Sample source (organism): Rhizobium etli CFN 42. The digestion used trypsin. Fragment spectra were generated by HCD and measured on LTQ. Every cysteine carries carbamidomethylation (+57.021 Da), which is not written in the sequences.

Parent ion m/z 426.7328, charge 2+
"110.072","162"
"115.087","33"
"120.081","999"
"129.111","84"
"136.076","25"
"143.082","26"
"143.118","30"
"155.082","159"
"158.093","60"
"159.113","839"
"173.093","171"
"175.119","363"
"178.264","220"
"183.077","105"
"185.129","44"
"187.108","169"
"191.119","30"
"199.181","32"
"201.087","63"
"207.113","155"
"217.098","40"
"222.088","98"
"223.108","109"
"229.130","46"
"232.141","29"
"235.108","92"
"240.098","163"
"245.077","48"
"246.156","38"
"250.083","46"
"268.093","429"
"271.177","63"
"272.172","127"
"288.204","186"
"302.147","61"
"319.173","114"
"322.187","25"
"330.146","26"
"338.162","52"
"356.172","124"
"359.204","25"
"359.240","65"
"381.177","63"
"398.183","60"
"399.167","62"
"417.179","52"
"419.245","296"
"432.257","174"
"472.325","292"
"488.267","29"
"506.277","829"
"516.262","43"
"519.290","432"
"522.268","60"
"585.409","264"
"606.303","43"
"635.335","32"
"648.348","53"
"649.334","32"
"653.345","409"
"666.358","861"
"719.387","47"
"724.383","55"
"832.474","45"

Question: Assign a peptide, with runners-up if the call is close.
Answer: SVFSLSGR
Certainty: 0.99

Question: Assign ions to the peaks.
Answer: immonium F = 120.081, y(1)-NH3 = 158.093, a(2) = 159.113, y(1) = 175.119, b(2) = 187.108, int. FS-CO = 207.113, int. FS-H2O = 217.098, y(2) = 232.141, int. FS = 235.108, y(3)-NH3 = 302.147, y(3) = 319.173, y(4) = 432.257, y(5) = 519.290, y(6)-H2O = 648.348, y(6)-NH3 = 649.334, y(6) = 666.358